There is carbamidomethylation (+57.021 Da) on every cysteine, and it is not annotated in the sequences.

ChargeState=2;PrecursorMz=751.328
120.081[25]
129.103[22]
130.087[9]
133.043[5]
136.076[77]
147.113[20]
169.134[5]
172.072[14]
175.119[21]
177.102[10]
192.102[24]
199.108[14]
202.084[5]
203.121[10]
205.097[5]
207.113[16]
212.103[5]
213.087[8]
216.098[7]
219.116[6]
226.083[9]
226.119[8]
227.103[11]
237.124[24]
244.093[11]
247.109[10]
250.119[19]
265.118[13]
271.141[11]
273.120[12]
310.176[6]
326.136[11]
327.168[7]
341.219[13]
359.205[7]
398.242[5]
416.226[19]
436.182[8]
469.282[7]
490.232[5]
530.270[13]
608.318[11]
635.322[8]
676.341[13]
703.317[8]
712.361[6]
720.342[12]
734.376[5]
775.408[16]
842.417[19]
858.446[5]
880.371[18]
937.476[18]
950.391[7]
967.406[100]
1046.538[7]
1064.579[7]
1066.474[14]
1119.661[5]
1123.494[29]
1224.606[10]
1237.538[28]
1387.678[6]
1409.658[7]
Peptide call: YTNGVSCW[+3.9949]NGPSR (confidence 0.90)
PTMs: oxidation to kynurenine on W8
Chemical formula: C62H92N20O22S
Monoisotopic mass: 1500.6416 Da
Share of listed intensity explained: 50%
Bonds covered: 10 of 12
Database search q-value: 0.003
Taxon: Spodoptera frugiperda
Measured neutral mass: 1500.641 Da
Fragment matches: 175.12 (y1), 359.21 (y3), 416.23 (y4), 530.27 (y5), 720.34 (y6), 880.37 (y7), 967.41 (y8), 1066.47 (y9), 1123.49 (y10), 1237.54 (y11), 265.12 (b2), 436.18 (b4), 703.32 (y6-NH3), 247.11 (b2-H2O), 237.12 (a2), 172.07 (NG internal), 216.10 (TN internal), 271.14 (NGV internal), 273.12 (TNG internal), 133.04 (immonium C(cam)), 136.08 (immonium Y)

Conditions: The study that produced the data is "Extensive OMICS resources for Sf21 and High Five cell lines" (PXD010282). Species listed for the study: Spodoptera frugiperda and Trichoplusia ni. Sample details: strain: Sf21; material: cells; extract: tryptic peptides, high pH reversed-phase prefractionated; method: MaxQuant Andromeda peak list, HCD FTMS. The proteins underwent trypsin digestion. Fragment peaks have been charge-reduced to 1+ wherever their charge could be determined.